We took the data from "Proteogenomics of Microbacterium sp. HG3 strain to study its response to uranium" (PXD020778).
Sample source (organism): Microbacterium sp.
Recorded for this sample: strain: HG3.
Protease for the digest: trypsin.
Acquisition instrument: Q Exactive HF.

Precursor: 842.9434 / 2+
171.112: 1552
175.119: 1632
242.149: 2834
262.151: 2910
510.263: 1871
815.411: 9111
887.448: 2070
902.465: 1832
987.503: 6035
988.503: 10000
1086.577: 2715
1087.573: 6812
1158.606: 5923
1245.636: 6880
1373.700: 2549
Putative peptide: GLAAGASAVTAPSTHFAR
Estimated confidence: strong, 90%
Alternatives: none
Modifications: none | Bonds covered: 6 of 17 | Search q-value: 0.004
Fragment assignments: 815.411 (y7), 987.503 (y9), 242.149 (b3), 1086.577 (y10), 510.263 (b7-H2O), 175.119 (y1), 171.112 (b2)